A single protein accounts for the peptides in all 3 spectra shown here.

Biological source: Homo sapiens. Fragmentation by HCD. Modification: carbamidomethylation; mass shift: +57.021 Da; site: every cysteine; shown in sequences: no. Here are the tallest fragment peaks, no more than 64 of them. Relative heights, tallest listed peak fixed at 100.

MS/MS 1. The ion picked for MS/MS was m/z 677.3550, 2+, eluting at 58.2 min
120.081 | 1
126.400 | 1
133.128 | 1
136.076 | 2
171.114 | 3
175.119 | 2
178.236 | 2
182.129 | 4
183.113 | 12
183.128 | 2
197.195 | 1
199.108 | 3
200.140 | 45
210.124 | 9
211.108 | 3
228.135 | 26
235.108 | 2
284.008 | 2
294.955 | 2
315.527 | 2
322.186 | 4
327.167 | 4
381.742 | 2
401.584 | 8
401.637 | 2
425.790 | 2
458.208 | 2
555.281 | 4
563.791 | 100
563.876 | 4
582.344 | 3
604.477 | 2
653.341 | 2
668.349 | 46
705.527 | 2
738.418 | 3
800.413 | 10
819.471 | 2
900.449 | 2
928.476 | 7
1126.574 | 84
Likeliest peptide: QVPTQMSFLFR, 0.99
Annotation:
563.791: y9²⁺
1126.574: y9
668.349: prec-H2O²⁺
200.140: a2
228.135: b2
800.413: y6
210.124: b2-H2O
928.476: y7
555.281: y9-NH3²⁺
327.167: internal PTQ
322.186: y2
211.108: b2-NH3
199.108: internal PT
171.114: internal PT-CO
582.344: y4
458.208: internal PTQM
235.108: internal SF
175.119: y1
120.081: immonium F

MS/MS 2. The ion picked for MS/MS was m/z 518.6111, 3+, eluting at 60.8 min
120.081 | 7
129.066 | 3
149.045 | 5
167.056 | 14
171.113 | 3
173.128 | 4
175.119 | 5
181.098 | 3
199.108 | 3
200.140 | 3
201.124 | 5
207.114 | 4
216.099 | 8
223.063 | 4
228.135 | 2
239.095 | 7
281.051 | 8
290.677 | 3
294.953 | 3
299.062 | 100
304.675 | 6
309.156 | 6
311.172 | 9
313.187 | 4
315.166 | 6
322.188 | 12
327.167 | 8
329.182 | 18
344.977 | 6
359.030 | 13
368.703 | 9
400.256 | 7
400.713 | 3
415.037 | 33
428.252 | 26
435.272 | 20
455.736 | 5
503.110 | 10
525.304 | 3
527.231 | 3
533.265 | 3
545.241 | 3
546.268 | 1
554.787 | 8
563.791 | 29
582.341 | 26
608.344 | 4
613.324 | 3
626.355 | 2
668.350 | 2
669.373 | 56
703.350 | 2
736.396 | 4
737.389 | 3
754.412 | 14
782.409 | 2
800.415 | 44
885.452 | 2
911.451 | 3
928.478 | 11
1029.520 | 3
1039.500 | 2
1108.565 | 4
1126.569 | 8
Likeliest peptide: ISQVPTQMSFLFR, 0.99
Annotation:
669.373: y5
800.415: y6
563.791: y9²⁺
582.341: y4
428.252: b4
435.272: y3
329.182: b3
754.412: b7
322.188: y2
928.478: y7
311.172: b3-H2O
554.787: y9-H2O²⁺
216.099: internal SQ
327.167: internal PTQ
1126.569: y9
400.256: a4
120.081: immonium F
309.156: internal PTQ-H2O
315.166: internal SQV
201.124: b2
455.736: y7-H2O²⁺
175.119: y1
173.128: a2
1108.565: y9-H2O
608.344: b6-H2O
736.396: b7-H2O
1029.520: y8
525.304: b5
199.108: internal PT
171.113: internal PT-CO
545.241: internal PTQMS
911.451: y7-NH3
613.324: y10²⁺
200.140: internal QV-CO
181.098: internal PT-H2O
737.389: b7-NH3
400.713: y6²⁺
228.135: internal QV
885.452: b8
668.350: y11-H2O²⁺
782.409: y6-H2O
626.355: b6

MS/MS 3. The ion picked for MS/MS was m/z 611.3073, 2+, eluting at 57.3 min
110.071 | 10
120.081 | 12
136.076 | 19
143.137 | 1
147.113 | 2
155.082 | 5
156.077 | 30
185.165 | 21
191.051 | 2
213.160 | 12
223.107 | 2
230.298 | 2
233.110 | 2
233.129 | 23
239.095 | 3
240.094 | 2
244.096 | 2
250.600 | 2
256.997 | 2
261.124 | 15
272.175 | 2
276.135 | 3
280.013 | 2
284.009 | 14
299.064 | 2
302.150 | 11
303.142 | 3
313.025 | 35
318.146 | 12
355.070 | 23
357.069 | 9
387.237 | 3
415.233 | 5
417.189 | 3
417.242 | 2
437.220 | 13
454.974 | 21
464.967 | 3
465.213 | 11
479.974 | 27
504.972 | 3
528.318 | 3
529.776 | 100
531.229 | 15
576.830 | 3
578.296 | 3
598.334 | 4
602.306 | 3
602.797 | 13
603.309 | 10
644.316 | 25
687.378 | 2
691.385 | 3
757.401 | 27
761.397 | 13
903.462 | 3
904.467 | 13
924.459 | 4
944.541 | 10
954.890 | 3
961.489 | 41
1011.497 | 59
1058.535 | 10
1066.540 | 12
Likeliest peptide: YPGFLLNNFH, 0.99
Annotation:
529.776: y9²⁺
961.489: y8
156.077: y1
757.401: y6
644.316: y5
233.129: a2
136.076: immonium Y
261.124: b2
531.229: y4
602.797: prec-NH3²⁺
904.467: y7
437.220: a4
1066.540: b9
120.081: immonium F
318.146: b3
302.150: internal PGF
465.213: b4
110.071: immonium H
1058.535: y9
155.082: internal PG
415.233: internal PGFL
578.296: b5
602.306: prec-H2O²⁺
528.318: internal PGFLL
691.385: b6
303.142: y2
417.189: y3

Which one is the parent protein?
Short transient receptor potential channel 4-associated protein (TRPC4AP, Q8TEL6).

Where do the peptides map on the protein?
ISQVPTQMSFLFR (659-671), QVPTQMSFLFR (661-671), YPGFLLNNFH (721-730).

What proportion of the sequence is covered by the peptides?
Of 797 residues, they cover 23 (3%).